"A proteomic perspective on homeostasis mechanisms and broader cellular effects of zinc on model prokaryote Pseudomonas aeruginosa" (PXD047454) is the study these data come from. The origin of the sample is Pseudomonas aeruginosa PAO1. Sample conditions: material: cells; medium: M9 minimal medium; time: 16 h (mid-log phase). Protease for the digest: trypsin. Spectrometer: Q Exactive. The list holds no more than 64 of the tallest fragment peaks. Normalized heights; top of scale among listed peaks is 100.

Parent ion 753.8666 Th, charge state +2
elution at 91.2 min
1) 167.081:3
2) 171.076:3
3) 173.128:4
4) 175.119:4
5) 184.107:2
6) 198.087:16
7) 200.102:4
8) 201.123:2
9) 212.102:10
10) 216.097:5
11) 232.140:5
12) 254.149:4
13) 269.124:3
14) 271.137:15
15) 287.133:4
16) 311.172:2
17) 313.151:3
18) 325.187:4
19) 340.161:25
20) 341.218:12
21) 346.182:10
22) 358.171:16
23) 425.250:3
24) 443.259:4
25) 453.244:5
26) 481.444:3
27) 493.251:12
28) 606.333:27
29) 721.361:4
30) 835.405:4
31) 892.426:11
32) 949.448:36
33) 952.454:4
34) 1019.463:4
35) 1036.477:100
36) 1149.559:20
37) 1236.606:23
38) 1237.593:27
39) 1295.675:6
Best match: AAQSISGGNDLFNGR [almost certain]
Mods: none | Theoretical neutral mass: 1505.7223 Da | Mass error: -2.4 ppm | Bond coverage: 12 of 14 | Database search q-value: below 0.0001 | Protein match: Ferric aerobactin receptor (PA4675, Q9HVC0)
Marked peaks:
1) 167.081:3 "?"
2) 171.076:3 "?"
3) 173.128:4 "int. SI-CO"
4) 175.119:4 "y1"
5) 184.107:2 "?"
6) 198.087:16 "int. QS-H2O"
7) 200.102:4 "int. AQ"
8) 201.123:2 "int. SI"
9) 212.102:10 "?"
10) 216.097:5 "int. QS"
11) 232.140:5 "y2"
12) 254.149:4 "?"
13) 269.124:3 "int. AQS-H2O"
14) 271.137:15 "b3"
15) 287.133:4 "int. AQS"
16) 311.172:2 "?"
17) 313.151:3 "?"
18) 325.187:4 "?"
19) 340.161:25 "b4-H2O"
20) 341.218:12 "?"
21) 346.182:10 "y3"
22) 358.171:16 "b4"
23) 425.250:3 "?"
24) 443.259:4 "?"
25) 453.244:5 "b5-H2O"
26) 481.444:3 "?"
27) 493.251:12 "y4"
28) 606.333:27 "y5"
29) 721.361:4 "y6"
30) 835.405:4 "y7"
31) 892.426:11 "y8"
32) 949.448:36 "y9"
33) 952.454:4 "?"
34) 1019.463:4 "?"
35) 1036.477:100 "y10"
36) 1149.559:20 "y11"
37) 1236.606:23 "y12"
38) 1237.593:27 "?"
39) 1295.675:6 "?"